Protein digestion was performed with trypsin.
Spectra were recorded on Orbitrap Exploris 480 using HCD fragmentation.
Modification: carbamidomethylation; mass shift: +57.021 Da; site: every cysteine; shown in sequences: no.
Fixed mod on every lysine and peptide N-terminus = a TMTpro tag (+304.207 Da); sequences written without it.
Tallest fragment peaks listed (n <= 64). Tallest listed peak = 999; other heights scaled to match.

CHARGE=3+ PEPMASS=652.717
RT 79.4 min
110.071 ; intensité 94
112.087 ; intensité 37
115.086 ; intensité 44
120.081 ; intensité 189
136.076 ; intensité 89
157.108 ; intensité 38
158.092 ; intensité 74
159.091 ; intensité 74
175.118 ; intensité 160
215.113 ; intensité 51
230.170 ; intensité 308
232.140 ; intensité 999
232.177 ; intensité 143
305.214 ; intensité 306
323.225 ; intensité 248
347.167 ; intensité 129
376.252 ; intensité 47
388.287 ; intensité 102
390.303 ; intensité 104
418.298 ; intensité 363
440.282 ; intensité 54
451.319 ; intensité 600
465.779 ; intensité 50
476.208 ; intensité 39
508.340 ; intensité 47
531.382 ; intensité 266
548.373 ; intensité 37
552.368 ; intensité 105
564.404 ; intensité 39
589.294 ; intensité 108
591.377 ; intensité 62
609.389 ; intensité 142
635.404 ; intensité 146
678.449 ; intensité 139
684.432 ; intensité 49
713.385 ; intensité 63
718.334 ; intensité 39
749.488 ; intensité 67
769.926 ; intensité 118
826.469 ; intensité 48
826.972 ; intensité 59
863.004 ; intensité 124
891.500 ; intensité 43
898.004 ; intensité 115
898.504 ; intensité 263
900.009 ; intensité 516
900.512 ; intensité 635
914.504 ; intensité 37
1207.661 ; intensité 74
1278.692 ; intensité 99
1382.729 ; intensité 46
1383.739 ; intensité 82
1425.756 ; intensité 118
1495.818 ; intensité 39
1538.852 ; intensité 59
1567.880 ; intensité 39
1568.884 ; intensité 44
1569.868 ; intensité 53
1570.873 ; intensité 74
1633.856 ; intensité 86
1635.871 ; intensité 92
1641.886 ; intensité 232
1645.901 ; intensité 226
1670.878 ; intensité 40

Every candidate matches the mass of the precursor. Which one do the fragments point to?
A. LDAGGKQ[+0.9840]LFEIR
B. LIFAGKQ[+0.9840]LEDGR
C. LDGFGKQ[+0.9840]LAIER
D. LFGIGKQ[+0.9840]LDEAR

Option B, LIFAGKQ[+0.9840]LEDGR.

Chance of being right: 99%
Fragment ions: 232.140: y2; 418.298: b1; 305.214: cleaved tag; 531.382: b2; 120.081: imm. F; 175.118: y1; 678.449: b3; 347.167: y3; 863.004: b10(2+); 769.926: y11(2+); 1425.756: y10; 589.294: y5; 390.303: a1; 1278.692: y9; 1207.661: y8; 158.092: y1-NH3; 749.488: b4; 713.385: y10(2+); 1538.852: y11; 215.113: y2-NH3; 684.432: b7(2+); 718.334: y6; 476.208: y4; 157.108: y1-H2O; 112.087: imm. R-NH3